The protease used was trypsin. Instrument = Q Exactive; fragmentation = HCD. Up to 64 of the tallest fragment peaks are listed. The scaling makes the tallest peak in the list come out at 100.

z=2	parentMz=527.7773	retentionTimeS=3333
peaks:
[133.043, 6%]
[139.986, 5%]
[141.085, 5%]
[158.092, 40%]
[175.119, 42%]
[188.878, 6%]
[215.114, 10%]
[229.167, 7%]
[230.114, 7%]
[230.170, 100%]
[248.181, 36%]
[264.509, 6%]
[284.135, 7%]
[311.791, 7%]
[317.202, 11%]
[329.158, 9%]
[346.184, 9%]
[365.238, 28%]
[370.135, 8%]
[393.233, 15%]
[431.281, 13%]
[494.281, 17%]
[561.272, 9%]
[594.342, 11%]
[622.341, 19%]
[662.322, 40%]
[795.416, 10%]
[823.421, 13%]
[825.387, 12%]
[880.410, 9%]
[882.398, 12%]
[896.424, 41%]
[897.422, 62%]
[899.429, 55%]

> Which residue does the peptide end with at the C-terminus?
R = arginine.

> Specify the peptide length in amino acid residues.
Length: 7 residues.

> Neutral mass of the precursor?
1053.540 Da, calculated as (m/z − 1.00728) × 2.

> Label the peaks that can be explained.
y1 = 175.119 | y3 = 346.184 | y5 = 561.272 | y6 = 662.322 | b1 = 393.233 | b2 = 494.281 | b3 = 622.341 | b5 = 823.421 | y1-NH3 = 158.092 | y2-NH3 = 215.114 | y3-NH3 = 329.158 | a1 = 365.238 | a3 = 594.342 | a5 = 795.416 | cleaved tag = 230.170

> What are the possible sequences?
(tmt)-YTQSNGR (prob. 0.99)

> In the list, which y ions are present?
y1, y3, y5 and y6.

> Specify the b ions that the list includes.
b1, b2, b3 and b5.

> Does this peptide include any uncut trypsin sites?
No, none.